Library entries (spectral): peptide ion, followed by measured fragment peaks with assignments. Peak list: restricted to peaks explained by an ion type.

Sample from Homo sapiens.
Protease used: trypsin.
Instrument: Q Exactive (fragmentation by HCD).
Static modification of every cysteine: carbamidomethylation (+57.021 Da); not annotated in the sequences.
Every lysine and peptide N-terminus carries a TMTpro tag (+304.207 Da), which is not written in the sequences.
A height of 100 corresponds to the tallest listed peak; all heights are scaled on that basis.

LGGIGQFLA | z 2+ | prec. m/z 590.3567
101.072 8% Q immonium
120.081 100% F immonium
143.118 2% int GI-CO
158.093 1% int GQ-CO
171.113 1% int GI
186.088 18% int GQ
203.139 9% y2+
228.135 1% int GGI
233.165 11% int FL-CO
261.160 4% int FL
299.171 1% int IGQ
305.215 5% tag ion
333.156 2% int GQF
390.304 5% a1+
418.299 17% b1+
475.321 10% b2+
504.349 2% a3+
532.342 68% b3+
617.432 15% a4+
645.426 40% b4+
702.448 26% b5+
802.512 13% a6+
830.507 42% b6+
949.582 4% a7+
977.576 3% b7+
Assignment confidence: firm, 99%

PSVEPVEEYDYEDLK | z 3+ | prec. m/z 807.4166
102.055 14% E immonium
136.076 63% Y immonium
169.133 22% int PV-CO
197.128 17% int PV
229.118 4% int VE
231.098 4% int EE-CO
241.082 8% int EE-H2O
251.103 13% int YD-CO
259.092 12% int EE
265.118 6% int EY-CO
275.102 5% int EY-H2O
279.097 11% int YD
293.113 5% int EY
305.214 13% tag ion
326.171 20% int VEP
390.129 4% int EYD-H2O
408.140 7% int EYD
451.320 69% y1+
455.214 12% int EPVE
461.304 4% a2+
471.289 4% b2-H2O+
489.299 17% b2+
560.372 11% a3+
564.404 24% y2+
570.357 8% b3-H2O+
588.368 32% b3+
679.431 24% y3+
689.415 9% a4+
717.410 100% b4+
733.304 5% int PVEEYD
790.464 4% y4-H2O+
814.463 6% b5+
885.540 5% a6+
913.531 16% b6+
971.536 6% y5+
1042.573 11% b7+
1086.562 4% y6+
1171.615 9% b8+
1449.705 3% b10+
Assignment confidence: firm, 99%